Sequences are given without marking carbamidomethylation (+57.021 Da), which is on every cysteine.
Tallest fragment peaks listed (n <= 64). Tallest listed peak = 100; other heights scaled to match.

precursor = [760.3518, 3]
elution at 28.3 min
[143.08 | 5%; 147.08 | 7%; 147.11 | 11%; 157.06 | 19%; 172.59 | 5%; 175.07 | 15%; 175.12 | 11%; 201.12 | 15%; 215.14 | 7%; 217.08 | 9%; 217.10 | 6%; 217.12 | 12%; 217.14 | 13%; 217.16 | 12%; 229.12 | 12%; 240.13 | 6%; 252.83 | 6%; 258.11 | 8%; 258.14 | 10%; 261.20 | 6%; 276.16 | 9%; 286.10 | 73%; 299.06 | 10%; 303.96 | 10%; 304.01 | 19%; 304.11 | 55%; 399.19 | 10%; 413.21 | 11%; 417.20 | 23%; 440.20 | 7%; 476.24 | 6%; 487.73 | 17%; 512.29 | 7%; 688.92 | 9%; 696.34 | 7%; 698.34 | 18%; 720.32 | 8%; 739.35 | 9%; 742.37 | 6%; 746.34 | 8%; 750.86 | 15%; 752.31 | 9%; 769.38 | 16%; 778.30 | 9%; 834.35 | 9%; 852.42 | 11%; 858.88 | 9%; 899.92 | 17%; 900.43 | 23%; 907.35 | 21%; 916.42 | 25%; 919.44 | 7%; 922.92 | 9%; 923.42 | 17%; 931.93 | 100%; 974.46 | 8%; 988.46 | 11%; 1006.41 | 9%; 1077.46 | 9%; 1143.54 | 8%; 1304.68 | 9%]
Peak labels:
  147.11 y1
  276.16 y2
  413.21 y3
  512.29 y4
  698.34 y6
  769.38 y7
  916.42 y8
  1143.54 y10
  931.93 y16^2
  988.46 y17^2
  175.07 b2
  304.11 b3
  417.20 b4
  258.14 y2-H2O
  852.42 y8-CH4SO
  899.92 y16-CH4SO^2
  922.92 y16-H2O^2
  923.42 y16-NH3^2
  157.06 b2-H2O
  286.10 b3-H2O
  399.19 b4-H2O
  147.08 a2
  201.12 int. EV-CO
  217.08 int. SE
  229.12 int. EV
  258.11 int. AGE
  900.43 y16-CH4SO^2+i
Shortlist: {"SSELPENHNQNIM(+15.99)AGEVHEK": "99%"}
Elemental formula: C93H147N29O36S; Calculated monoisotopic mass: 2278.0284 Da; Matched intensity: 63%; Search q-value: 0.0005; Measured neutral mass: 2278.034 Da; Order not fixed by the main ion series: P5-Q10, N11-I12, G15-E16

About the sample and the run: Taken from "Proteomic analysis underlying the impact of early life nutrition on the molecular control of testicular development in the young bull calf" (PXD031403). The sample derives from Bos taurus. The peptides result from digestion with trypsin. The instrument in this experiment was Q Exactive; ions were fragmented by HCD.